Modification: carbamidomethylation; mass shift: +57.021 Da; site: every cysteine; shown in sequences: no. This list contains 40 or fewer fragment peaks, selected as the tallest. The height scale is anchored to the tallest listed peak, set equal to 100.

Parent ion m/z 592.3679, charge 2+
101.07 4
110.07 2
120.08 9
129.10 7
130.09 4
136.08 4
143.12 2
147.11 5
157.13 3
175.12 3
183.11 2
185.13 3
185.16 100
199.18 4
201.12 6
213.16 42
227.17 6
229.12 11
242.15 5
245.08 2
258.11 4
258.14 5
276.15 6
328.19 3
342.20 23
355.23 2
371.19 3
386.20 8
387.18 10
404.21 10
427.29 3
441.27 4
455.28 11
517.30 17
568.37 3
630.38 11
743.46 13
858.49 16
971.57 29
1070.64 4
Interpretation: LVLDLLLQEK (confident)
Mods: none; Calculated mass: 1182.7224 Da; Bonds covered: 9 of 9; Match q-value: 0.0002; Neutral mass: 1182.721 Da; Residues whose order the peaks leave open: none
Explained peaks:
101.07	imm Q
129.10	y1-H2O
130.09	y1-NH3
147.11	y1
185.16	a2
199.18	internal-LL-CO
201.12	internal-LD-CO
213.16	b2
227.17	internal-LL
229.12	internal-LD
242.15	internal-LQ
258.11	internal-QE
258.14	y2-H2O
276.15	y2
328.19	internal-VLD
342.20	internal-LDL
355.23	internal-LLQ
371.19	internal-LQE
386.20	y3-H2O
387.18	y3-NH3
404.21	y3
441.27	b4
455.28	internal-LDLL
517.30	y4
630.38	y5
743.46	y6
858.49	y7
971.57	y8
1070.64	y9

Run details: The protein sample was treated with trypsin for digestion. Instrument: Q Exactive HF; fragmentation: HCD.